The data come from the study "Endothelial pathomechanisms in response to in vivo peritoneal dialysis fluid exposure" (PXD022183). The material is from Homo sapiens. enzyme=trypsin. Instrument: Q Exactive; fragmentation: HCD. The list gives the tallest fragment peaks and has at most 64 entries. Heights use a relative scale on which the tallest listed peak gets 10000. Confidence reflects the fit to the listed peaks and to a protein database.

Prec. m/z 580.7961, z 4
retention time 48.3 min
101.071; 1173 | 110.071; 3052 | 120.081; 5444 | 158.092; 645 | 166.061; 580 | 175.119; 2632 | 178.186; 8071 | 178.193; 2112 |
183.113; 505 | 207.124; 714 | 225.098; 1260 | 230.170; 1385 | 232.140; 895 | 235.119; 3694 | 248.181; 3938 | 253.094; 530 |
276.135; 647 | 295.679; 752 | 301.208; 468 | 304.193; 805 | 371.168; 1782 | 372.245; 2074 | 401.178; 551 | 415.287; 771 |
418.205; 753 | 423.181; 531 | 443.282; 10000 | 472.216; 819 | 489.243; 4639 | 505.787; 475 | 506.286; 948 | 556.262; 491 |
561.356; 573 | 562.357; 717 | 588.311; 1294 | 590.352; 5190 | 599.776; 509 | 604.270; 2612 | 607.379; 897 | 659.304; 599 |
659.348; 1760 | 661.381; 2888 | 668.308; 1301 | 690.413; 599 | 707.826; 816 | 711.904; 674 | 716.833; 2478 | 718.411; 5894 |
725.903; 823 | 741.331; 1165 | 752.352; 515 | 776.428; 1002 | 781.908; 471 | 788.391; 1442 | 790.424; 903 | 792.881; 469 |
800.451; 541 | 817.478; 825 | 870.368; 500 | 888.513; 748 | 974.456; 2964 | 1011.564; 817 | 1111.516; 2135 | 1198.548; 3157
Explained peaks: 175.12 [y1] | 418.21 [y3] | 489.24 [y4] | 588.31 [y5] | 659.35 [y6] | 788.39 [y7] | 974.46 [y9] | 1111.52 [y10] | 556.26 [y10++] | 1198.55 [y11] | 599.78 [y11++] | 668.31 [y12++] | 716.83 [y13++] | 752.35 [y14++] | 301.21 [b1] | 372.25 [b2] | 443.28 [b3] | 590.35 [b4] | 718.41 [b5] | 817.48 [b6] | 888.51 [b7] | 158.09 [y1-NH3] | 401.18 [y3-NH3] | 472.22 [y4-NH3] | 659.30 [y12-H2O++] | 707.83 [y13-H2O++] | 792.88 [y15-H2O++] | 800.45 [b6-NH3] | 415.29 [a3] | 562.36 [a4] | 690.41 [a5] | 207.12 [int PH-CO] | 225.10 [int HS] | 235.12 [int PH] | 276.14 [int FQ] | 101.07 [imm Q] | 110.07 [imm H] | 120.08 [imm F] | 230.17 [intact tag]
Assignment: (tmt)-AAAFQVAPHSHGEEAVAQDR
Chance of being right: 99%
Modified residues: a TMT 6/10/11-plex tag on the N-terminus; Share of listed intensity explained: 68%; From protein: Transforming acidic coiled-coil-containing protein 2 (TACC2, O95359); Neutral mass: 2319.155 Da; Order taken from the database: G12-E13, Q18-D19